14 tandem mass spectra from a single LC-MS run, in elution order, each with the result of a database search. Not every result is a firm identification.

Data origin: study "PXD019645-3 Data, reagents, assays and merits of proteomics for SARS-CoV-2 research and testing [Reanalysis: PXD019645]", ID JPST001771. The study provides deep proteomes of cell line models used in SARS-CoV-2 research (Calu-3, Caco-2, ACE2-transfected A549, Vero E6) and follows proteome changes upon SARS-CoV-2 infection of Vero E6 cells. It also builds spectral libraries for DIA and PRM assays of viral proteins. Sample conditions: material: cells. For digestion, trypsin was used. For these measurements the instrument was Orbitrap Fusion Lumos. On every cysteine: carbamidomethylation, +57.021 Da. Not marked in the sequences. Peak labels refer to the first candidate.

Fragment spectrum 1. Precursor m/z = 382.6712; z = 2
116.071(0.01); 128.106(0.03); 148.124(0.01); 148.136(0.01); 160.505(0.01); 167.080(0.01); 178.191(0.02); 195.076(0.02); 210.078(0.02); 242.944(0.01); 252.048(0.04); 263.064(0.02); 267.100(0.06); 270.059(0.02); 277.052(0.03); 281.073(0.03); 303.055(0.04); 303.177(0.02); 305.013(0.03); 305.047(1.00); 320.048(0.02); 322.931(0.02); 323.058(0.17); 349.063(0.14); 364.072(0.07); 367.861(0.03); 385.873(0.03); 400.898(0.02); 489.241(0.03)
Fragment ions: 303.177 (y2 +QR) | 489.241 (y4 +EG)
Best candidate: M(+15.99)AGEGQR
Confidence: 35%
Other candidates: none of these 65%

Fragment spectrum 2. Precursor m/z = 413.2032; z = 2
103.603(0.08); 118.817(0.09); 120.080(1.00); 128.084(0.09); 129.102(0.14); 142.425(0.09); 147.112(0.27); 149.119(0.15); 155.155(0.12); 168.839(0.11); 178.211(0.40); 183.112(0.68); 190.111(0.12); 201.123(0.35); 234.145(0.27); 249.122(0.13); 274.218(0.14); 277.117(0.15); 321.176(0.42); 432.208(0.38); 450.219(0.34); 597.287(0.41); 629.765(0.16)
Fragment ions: 147.112 (y1 +K) | 234.145 (y2 +S) | 321.176 (y3 +S) | 450.219 (y4 +E) | 597.287 (y5 +F) | 129.102 (y1-H2O) | 432.208 (y4-H2O) | 201.123 (a2) | 249.122 (internal FE-CO) | 277.117 (internal FE) | 120.080 (immonium F)
Best candidate: EVFESSK
Confidence: 95%
Other candidates: -

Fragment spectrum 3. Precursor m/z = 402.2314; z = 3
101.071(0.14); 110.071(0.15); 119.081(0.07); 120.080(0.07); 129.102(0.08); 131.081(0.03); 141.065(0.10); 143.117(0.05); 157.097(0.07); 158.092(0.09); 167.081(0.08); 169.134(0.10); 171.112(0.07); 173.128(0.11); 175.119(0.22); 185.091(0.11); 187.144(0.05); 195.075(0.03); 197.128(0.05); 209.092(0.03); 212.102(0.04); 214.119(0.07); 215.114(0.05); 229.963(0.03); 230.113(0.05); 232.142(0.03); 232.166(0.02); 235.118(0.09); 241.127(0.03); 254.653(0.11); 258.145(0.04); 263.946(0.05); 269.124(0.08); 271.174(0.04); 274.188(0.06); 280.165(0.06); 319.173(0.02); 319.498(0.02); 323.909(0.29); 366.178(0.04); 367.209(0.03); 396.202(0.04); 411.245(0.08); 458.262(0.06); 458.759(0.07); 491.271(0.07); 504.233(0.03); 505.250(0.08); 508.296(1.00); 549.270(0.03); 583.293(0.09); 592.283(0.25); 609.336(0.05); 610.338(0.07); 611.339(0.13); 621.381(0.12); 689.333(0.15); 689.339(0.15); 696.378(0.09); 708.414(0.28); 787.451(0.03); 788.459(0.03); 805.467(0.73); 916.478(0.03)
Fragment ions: 175.119 (y1 +R) | 274.188 (y2 +V) | 411.245 (y3 +H) | 508.296 (y4 +P) | 254.653 (y4(2+)) | 621.381 (y5 +L) | 708.414 (y6 +S) | 805.467 (y7 +P) | 171.112 (b2 +LG) | 158.092 (y1-NH3) | 491.271 (y4-NH3) | 787.451 (y7-H2O) | 458.262 (y8-H2O(2+)) | 458.759 (y8-NH3(2+)) | 143.117 (a2) | 157.097 (internal PS-CO) | 167.081 (internal PS-H2O) | 185.091 (internal PS) | 212.102 (internal TQ-H2O) | 230.113 (internal TQ) | 235.118 (internal PH) | 101.071 (immonium Q) | 110.071 (immonium H)
Best candidate: LGTQPSLPHVR
Confidence: 99%
Other candidates: -

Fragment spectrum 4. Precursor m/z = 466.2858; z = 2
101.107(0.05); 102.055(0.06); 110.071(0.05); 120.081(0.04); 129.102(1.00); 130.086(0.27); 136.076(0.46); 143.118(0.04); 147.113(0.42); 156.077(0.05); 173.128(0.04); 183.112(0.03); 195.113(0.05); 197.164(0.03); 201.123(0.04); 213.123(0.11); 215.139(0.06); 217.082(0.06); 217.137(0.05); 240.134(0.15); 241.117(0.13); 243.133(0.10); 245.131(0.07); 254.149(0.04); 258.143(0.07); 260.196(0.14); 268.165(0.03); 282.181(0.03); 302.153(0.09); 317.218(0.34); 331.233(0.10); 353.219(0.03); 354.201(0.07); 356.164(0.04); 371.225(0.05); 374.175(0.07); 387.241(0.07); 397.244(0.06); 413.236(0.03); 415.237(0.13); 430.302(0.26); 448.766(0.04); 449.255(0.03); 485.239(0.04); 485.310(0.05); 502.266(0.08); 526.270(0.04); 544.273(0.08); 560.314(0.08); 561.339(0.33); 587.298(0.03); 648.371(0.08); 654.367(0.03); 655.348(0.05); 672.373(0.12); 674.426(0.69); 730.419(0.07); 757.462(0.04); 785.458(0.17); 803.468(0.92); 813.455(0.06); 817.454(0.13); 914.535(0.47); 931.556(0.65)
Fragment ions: 147.113 (y1 +K) | 260.196 (y2 +L) | 317.218 (y3 +G) | 430.302 (y4 +L) | 561.339 (y5 +M) | 674.426 (y6 +I) | 803.468 (y7 +E) | 258.143 (b2 +KE) | 371.225 (b3 +I) | 502.266 (b4 +M) | 672.373 (b6 +LG) | 785.458 (b7 +L) | 129.102 (y1-H2O) | 130.086 (y1-NH3) | 240.134 (b2-H2O) | 241.117 (b2-NH3) | 353.219 (b3-H2O) | 354.201 (b3-NH3) | 485.239 (b4-NH3) | 654.367 (b6-H2O) | 655.348 (b6-NH3) | 101.107 (a1) | 757.462 (a7) | 931.556 (prec) | 215.139 (internal EI-CO) | 217.137 (internal IM-CO) | 243.133 (internal EI) | 245.131 (internal IM) | 302.153 (internal MLG) | 356.164 (internal EIM-H2O) | 374.175 (internal EIM) | 415.237 (internal IMLG) | 102.055 (immonium E)
Best candidate: KEIMLGLK
Confidence: 99%
Other candidates: -

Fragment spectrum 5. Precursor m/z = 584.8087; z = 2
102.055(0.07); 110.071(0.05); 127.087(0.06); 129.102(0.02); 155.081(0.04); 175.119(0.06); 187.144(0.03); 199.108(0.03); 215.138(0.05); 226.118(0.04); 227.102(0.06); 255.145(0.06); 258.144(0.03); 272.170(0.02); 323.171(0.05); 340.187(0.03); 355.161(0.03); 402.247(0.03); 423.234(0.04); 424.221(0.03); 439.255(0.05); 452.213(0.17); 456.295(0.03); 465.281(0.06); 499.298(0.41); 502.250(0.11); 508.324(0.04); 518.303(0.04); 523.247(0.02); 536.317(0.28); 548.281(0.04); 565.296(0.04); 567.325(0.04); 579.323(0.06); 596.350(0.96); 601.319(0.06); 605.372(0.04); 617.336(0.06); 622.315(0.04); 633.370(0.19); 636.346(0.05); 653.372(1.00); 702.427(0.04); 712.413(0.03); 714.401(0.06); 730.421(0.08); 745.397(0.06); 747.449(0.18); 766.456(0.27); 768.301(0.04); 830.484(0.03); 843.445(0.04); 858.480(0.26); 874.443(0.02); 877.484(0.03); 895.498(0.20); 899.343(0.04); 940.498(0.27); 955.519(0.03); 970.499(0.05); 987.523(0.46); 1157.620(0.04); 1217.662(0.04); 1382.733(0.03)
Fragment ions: 502.250 (y4) | 601.319 (y5 +V) | 714.401 (y6 +I) | 843.445 (y7 +E) | 940.498 (y8 +P) | 129.102 (y1-H2O) | 258.144 (y2-H2O) | 102.055 (immonium E)
Best candidate: LDPEIVPEEK
Confidence: 90%
Other candidates: -

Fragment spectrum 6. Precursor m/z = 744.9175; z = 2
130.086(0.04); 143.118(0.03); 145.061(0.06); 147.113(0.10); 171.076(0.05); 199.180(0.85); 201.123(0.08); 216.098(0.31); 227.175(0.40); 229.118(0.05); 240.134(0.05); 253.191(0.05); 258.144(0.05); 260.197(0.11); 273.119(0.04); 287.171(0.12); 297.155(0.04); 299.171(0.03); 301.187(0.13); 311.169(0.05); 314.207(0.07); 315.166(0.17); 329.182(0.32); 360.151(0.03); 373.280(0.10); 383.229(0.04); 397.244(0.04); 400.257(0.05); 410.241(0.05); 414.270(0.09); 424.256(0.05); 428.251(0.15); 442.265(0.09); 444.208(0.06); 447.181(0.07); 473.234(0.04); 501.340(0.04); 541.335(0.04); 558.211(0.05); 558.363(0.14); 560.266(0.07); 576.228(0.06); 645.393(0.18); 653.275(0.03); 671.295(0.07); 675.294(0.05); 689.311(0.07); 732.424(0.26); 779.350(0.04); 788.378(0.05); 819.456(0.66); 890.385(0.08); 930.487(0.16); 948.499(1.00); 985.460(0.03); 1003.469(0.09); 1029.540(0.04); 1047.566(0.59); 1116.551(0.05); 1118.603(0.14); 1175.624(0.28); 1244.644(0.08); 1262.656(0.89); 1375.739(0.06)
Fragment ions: none made
Best candidate: no reliable match

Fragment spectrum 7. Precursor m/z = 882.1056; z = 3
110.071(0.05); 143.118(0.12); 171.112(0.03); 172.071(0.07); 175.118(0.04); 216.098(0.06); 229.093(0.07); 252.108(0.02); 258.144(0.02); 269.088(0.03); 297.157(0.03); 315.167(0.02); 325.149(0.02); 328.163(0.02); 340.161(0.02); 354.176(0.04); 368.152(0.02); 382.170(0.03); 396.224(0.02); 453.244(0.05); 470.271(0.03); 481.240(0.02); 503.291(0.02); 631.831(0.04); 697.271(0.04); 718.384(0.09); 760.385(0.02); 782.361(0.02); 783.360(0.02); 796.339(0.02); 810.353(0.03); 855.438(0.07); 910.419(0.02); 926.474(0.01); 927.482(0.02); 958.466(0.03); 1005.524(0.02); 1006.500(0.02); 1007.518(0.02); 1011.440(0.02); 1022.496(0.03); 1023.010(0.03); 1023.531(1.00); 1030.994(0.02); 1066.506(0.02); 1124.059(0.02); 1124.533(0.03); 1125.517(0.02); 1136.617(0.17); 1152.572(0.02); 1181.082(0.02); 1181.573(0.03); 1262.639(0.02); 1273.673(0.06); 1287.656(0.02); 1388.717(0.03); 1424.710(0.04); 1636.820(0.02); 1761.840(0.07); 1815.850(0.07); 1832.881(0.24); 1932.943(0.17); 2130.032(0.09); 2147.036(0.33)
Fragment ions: 175.118 (y1 +R) | 503.291 (y4 +SLQ) | 718.384 (y6 +SQ) | 855.438 (y7 +H) | 926.474 (y8 +A) | 1023.531 (y9 +P) | 1136.617 (y10 +L) | 1273.673 (y11 +H) | 1761.840 (y15) | 1832.881 (y16 +A) | 2147.036 (y19 +SQV) | 171.112 (b2 +GL) | 1005.524 (y9-H2O) | 1006.500 (y9-NH3) | 1815.850 (y16-NH3) | 325.149 (b4-NH3) | 382.170 (b5-NH3) | 481.240 (b6-NH3) | 143.118 (a2) | 172.071 (internal NG) | 216.098 (internal SQ) | 229.093 (internal NGG) | 252.108 (internal NH) | 297.157 (internal VSQ-H2O) | 315.167 (internal VSQ) | 328.163 (internal NGGV) | 110.071 (immonium H) | 927.482 (y8 isotope)
Best candidate: GLNGGVSQVANEMNHLPAHSQSLQR
Confidence: 99%
Other candidates: -

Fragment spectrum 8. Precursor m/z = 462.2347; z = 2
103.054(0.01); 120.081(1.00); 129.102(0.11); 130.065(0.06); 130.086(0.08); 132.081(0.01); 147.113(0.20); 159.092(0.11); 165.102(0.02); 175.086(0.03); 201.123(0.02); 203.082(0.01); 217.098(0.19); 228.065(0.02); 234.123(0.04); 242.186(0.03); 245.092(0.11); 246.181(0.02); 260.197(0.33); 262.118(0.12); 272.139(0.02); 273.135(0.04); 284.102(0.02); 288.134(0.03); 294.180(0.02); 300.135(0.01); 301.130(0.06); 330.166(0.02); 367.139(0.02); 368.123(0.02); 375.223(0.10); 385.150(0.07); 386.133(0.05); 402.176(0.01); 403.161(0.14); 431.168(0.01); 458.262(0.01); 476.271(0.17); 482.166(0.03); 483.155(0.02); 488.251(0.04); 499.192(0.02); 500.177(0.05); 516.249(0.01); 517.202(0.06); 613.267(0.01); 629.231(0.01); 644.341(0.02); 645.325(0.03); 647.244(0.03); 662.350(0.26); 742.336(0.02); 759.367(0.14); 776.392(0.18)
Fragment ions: none made
Best candidate: no reliable match

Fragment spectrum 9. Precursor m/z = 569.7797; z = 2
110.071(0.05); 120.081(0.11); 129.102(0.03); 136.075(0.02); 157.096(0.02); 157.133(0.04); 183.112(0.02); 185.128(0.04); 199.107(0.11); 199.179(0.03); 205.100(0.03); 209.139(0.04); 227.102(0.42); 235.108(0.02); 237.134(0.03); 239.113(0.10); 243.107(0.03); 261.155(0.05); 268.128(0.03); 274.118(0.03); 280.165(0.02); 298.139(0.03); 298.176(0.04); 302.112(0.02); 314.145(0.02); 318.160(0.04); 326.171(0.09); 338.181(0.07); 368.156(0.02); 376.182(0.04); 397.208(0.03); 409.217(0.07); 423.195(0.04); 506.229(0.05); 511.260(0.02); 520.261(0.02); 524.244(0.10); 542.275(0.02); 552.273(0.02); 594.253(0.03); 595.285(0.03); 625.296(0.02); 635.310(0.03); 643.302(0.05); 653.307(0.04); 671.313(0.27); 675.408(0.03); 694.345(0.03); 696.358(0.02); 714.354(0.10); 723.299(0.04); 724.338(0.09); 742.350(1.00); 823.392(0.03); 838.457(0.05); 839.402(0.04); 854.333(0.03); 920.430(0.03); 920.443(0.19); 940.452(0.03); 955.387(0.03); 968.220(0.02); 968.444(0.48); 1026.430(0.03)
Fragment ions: none made
Best candidate: not identified

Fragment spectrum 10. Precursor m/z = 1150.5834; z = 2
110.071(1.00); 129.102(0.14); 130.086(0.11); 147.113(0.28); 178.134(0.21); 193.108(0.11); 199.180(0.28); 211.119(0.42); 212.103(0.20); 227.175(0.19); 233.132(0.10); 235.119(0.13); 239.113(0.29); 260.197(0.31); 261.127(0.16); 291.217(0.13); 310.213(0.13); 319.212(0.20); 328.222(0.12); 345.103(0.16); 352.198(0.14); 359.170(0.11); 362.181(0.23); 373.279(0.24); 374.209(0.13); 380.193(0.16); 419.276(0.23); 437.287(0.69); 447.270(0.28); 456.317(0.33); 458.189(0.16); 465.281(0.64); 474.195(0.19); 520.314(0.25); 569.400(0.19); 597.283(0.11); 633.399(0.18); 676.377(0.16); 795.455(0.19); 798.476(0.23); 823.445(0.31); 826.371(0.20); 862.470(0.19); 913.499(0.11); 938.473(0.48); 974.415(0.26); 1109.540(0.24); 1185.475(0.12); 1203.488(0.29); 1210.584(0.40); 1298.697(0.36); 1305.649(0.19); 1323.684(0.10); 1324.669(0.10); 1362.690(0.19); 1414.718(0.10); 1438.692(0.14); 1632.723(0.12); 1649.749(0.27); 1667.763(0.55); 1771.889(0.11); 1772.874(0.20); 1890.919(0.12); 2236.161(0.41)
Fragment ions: none made
Best candidate: unidentified

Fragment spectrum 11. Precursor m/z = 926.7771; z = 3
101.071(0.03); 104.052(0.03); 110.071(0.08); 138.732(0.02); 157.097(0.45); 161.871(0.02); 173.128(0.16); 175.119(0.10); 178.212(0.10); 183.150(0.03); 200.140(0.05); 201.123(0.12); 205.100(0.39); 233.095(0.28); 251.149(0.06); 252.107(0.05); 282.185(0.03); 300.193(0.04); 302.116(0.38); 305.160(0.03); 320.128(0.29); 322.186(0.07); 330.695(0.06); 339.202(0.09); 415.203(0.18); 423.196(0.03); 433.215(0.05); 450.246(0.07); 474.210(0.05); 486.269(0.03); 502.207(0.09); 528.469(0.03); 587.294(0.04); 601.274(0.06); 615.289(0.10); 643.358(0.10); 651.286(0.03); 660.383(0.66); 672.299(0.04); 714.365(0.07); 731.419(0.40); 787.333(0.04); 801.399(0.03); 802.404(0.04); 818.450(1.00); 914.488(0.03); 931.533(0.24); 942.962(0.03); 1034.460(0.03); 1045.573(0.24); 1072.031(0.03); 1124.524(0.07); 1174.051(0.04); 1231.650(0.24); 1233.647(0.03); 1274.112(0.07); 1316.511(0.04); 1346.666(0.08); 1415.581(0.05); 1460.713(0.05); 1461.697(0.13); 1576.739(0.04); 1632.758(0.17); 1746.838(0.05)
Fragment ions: none made
Best candidate: unassigned

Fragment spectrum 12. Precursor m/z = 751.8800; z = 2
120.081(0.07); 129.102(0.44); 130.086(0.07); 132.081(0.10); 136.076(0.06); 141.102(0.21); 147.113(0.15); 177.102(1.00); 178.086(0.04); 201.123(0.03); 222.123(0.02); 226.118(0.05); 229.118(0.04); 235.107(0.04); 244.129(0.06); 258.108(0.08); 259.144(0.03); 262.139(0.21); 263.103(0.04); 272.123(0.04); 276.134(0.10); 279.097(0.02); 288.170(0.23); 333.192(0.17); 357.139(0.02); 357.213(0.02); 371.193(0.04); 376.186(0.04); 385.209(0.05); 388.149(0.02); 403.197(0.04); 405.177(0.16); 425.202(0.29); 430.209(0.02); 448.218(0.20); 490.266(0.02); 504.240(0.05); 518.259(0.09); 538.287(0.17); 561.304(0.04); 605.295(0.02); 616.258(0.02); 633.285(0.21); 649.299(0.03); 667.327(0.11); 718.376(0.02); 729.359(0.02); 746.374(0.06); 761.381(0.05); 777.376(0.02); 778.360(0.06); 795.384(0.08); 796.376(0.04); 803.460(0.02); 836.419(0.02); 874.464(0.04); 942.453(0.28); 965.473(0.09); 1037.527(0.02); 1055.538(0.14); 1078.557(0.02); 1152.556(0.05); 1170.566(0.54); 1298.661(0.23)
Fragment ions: none made
Best candidate: unknown

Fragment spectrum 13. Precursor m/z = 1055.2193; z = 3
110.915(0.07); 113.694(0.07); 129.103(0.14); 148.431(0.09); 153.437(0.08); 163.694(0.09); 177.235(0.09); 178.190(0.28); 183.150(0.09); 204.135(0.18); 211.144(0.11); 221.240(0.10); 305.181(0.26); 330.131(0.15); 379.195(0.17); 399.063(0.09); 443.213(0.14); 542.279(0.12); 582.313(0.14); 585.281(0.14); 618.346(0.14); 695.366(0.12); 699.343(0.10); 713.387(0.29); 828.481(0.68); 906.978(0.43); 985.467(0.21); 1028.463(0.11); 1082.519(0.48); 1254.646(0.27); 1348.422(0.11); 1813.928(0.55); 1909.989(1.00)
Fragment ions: 204.135 (y2 +GK) | 305.181 (y3 +T) | 618.346 (y6 +AEL) | 828.481 (y8 +PL) | 906.978 (y18(2+)) | 1909.989 (y19 +P) | 330.131 (b3 +AEE) | 443.213 (b4 +L) | 542.279 (b5 +V) | 1254.646 (b11) | 129.103 (y1-H2O) | 183.150 (internal LP-CO) | 211.144 (internal LP) | 379.195 (internal PPPS)
Best candidate: AEELVKDNELLPPPSPSLGSFDPLAELTGK
Confidence: 90%
Other candidates: -

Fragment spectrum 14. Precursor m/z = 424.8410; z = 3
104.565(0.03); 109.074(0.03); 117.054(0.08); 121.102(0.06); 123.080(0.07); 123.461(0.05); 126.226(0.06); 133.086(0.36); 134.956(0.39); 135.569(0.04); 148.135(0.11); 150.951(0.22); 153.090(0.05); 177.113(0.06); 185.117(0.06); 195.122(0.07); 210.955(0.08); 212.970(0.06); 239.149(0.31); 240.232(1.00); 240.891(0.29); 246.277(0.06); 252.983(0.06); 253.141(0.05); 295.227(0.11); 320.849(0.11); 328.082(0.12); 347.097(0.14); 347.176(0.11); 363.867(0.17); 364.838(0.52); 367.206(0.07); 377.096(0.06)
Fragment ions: none made
Best candidate: no reliable match